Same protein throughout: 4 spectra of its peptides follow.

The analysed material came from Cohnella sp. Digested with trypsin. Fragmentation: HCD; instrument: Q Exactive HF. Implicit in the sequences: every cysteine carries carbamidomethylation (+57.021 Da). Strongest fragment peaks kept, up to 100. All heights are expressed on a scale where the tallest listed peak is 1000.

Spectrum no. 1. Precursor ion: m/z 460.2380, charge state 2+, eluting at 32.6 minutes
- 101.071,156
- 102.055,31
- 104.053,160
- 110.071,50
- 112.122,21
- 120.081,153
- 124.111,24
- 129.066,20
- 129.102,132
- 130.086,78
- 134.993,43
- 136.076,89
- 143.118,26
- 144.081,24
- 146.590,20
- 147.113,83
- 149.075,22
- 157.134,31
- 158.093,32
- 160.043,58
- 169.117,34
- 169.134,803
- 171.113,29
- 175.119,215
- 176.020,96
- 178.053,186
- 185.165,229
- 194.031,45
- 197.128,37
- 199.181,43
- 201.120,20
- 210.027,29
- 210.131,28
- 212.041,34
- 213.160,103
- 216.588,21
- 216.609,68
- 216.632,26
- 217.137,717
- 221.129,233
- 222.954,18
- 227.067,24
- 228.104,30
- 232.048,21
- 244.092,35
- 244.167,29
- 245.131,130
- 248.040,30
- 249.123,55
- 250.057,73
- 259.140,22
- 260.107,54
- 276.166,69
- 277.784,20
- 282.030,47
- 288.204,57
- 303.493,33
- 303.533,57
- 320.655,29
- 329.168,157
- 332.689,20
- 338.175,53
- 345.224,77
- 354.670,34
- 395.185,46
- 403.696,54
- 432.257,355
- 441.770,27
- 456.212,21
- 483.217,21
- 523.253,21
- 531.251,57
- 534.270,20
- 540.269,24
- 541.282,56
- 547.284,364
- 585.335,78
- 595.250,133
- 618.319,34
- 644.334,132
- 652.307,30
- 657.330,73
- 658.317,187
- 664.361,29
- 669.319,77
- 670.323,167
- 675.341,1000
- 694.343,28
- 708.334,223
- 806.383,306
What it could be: {"LMQDSGLR": "almost certain, 99%"}
Peak identities:
675.341 y(6)
217.137 a(2)
547.284 y(5)
432.257 y(4)
806.383 y(7)
175.119 y(1)
658.317 y(6)-NH3
104.053 imm(M)
329.168 y(6)-H2O^2
101.071 imm(Q)
245.131 b(2)
345.224 y(3)
657.330 y(6)-H2O
288.204 y(2)
260.107 int. MQ
403.696 y(7)^2
338.175 y(6)^2
395.185 y(7)-NH3^2
244.092 int. QD
158.093 y(1)-NH3
171.113 int. GL
216.632 y(4)^2
143.118 int. GL-CO

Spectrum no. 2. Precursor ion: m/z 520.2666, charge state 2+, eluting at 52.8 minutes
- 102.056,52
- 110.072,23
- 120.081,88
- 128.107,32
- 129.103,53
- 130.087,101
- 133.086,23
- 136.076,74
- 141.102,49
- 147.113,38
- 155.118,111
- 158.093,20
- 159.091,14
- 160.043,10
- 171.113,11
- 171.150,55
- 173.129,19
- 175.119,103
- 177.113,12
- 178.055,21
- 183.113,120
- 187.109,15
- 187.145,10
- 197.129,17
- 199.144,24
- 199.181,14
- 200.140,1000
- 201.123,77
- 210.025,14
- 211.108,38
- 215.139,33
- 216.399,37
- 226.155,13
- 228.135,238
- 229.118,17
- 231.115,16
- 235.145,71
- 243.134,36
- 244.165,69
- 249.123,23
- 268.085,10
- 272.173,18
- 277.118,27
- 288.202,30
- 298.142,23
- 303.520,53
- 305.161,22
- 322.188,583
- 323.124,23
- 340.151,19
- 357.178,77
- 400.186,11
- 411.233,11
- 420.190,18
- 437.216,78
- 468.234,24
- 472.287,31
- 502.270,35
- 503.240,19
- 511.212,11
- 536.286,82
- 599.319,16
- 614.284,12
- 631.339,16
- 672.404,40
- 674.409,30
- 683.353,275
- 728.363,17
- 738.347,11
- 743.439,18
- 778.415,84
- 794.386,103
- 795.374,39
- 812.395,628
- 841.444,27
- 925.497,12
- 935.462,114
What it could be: {"NIEFVDFR": "almost certain, 99%"}
Peak identities:
200.140 a(2)
812.395 y(6)
322.188 y(2)
683.353 y(5)
228.135 b(2)
794.386 y(6)-H2O
175.119 y(1)
120.081 imm(F)
536.286 y(4)
437.216 y(3)
357.178 b(3)
102.056 imm(E)
795.374 y(6)-NH3
211.108 b(2)-NH3
243.134 int. IE
215.139 int. IE-CO
277.118 int. EF
249.123 int. EF-CO
305.161 y(2)-NH3
158.093 y(1)-NH3
340.151 b(3)-NH3
420.190 y(3)-NH3

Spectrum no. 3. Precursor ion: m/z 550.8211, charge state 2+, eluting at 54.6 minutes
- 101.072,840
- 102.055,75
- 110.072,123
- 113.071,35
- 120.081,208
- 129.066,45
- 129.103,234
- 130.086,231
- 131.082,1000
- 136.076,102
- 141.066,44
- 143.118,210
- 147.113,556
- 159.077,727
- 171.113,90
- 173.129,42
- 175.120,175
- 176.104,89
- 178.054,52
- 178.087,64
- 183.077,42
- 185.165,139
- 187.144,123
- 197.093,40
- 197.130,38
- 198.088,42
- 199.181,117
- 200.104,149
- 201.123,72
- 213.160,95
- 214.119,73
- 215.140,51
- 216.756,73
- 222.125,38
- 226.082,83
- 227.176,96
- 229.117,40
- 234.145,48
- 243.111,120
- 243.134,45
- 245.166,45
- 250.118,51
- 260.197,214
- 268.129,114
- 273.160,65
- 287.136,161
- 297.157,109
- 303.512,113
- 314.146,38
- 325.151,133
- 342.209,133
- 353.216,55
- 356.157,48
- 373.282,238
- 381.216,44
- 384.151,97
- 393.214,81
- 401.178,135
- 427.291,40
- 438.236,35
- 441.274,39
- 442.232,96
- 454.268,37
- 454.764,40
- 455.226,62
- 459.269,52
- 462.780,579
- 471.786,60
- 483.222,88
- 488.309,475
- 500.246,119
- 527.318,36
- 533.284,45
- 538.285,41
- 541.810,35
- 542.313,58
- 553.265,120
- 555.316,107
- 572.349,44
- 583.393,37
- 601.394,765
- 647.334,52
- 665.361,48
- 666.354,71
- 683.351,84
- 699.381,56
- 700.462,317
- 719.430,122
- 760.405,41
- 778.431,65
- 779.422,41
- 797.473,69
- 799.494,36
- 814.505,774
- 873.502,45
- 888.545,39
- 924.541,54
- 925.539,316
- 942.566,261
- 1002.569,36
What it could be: {"SAQNVLDLIK": "almost certain, 99%"}
Peak identities:
131.082 a(2)
101.072 imm(Q)
814.505 y(7)
601.394 y(5)
159.077 b(2)
462.780 y(8)-H2O^2
147.113 y(1)
488.309 y(4)
700.462 y(6)
925.539 y(8)-NH3
942.566 y(8)
373.282 y(3)
129.103 y(1)-H2O
130.086 y(1)-NH3
260.197 y(2)
287.136 b(3)
200.104 int. AQ
185.165 int. VL-CO
401.178 b(4)
243.111 int. QN
500.246 b(5)
199.181 int. LI-CO
384.151 b(4)-NH3
227.176 int. LI
442.232 int. NVLD
213.160 int. VL
483.222 b(5)-NH3
214.119 int. NV
201.123 int. LD-CO
797.473 y(7)-NH3
471.786 y(8)^2
542.313 precursor-NH3^2
141.066 b(2)-H2O
229.117 int. LD
441.274 int. VLDL
314.146 int. AQN
541.810 precursor-H2O^2

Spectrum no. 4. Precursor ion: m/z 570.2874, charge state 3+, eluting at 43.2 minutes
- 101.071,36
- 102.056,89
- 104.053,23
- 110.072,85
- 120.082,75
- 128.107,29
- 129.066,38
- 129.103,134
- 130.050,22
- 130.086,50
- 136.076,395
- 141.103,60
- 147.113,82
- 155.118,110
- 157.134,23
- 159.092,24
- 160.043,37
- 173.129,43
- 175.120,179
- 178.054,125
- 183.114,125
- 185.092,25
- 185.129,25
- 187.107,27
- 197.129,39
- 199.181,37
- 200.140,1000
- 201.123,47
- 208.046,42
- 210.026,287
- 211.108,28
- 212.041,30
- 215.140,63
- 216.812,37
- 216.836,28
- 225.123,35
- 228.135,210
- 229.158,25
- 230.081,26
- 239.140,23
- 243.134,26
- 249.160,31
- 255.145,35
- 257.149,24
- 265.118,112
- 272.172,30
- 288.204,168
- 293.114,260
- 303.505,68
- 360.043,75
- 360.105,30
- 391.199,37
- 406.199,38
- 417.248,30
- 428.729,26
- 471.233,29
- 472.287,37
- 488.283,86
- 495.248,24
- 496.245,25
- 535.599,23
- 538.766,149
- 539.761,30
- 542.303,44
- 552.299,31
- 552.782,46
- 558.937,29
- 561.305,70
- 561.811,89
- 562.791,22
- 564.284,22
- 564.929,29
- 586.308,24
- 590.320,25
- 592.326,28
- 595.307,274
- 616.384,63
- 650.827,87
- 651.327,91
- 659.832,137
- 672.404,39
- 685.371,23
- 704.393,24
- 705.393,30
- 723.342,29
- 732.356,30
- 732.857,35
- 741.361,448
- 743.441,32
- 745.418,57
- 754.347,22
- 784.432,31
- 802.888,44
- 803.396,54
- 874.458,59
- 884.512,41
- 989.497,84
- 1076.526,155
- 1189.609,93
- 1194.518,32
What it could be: {"NIYELSDEEKAEIR": "almost certain, 99%"}
Peak identities:
200.140 a(2)
741.361 y(12)^2
136.076 imm(Y)
595.307 y(10)^2
293.114 int. YE
228.135 b(2)
175.120 y(1)
288.204 y(2)
1076.526 y(9)
538.766 y(9)^2
659.832 y(11)^2
183.114 int. LS-H2O
265.118 int. YE-CO
1189.609 y(10)
651.327 y(11)-H2O^2+i
102.056 imm(E)
650.827 y(11)-H2O^2
488.283 y(4)
989.497 y(8)
616.384 y(5)
215.140 int. EL-CO
874.458 y(7)
745.418 y(6)
201.123 int. LS
173.129 int. LS-CO
406.199 int. IYE
391.199 b(3)
732.857 y(12)-NH3^2
225.123 int. EL-H2O
732.356 y(12)-H2O^2
417.248 y(3)
211.108 b(2)-NH3
243.134 int. EL
428.729 y(7)-H2O^2
495.248 y(8)^2
586.308 y(10)-H2O^2
564.284 precursor-H2O^3

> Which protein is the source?
Glutamine synthetase (glnA, A0ABT6TCY0, Cohnella hashimotonis).

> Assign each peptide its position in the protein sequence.
SAQNVLDLIK (2-11), NIEFVDFR (14-21), LMQDSGLR (198-205), NIYELSDEEKAEIR (401-414).

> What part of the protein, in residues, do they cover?
The peptides cover 40 of the 474 residues, i.e. 8%.